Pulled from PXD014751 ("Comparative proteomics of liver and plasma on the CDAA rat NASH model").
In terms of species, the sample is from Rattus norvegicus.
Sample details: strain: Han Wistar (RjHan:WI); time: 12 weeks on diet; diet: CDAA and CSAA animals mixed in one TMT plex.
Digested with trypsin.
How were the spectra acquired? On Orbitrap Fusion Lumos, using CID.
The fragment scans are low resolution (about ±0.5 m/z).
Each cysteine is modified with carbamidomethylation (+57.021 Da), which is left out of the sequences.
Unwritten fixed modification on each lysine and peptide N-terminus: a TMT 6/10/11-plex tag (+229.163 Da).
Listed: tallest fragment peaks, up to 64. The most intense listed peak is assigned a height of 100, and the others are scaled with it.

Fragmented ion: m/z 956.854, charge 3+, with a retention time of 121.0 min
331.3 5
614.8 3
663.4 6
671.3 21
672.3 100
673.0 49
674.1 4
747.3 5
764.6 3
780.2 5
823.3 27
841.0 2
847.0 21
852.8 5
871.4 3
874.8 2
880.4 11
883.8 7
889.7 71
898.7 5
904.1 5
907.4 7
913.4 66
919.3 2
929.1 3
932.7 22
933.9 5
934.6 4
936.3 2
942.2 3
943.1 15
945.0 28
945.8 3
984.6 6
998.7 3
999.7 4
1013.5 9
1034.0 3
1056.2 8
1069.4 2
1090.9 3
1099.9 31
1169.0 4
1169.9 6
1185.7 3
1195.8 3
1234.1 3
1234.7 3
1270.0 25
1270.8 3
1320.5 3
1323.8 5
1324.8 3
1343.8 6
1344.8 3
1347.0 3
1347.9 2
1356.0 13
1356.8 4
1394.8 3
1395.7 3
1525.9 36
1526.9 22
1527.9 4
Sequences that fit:
- TPQDAEKDPSKPEQVEAQAL (confidence 0.99)
Modifications: only the fixed ones; Chemical formula: C116[13C]12H209N28[15N]3O42; Intensity explained: 63%; Backbone bonds with an ion: 10 of 19; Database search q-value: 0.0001; Measured neutral mass: 2867.540 Da; Cleavage: one end was not made by the enzyme
Annotation: 984.6 is y9; 1525.9 is y12; 999.7 is y14^2; 1099.9 is y16^2; 671.3 is b4; 871.4 is b6; 1343.8 is b8; 672.3 is b8^2; 764.6 is b10^2; 943.1 is b11^2; 1056.2 is b13^2; 1169.9 is b15^2; 823.3 is b16^3; 889.7 is b18^3; 913.4 is b19^3; 847.0 is y19^3 or b17^3; 1270.0 is y19^2 or b17^2; 1344.8 is b8 13C; 1526.9 is y12 13C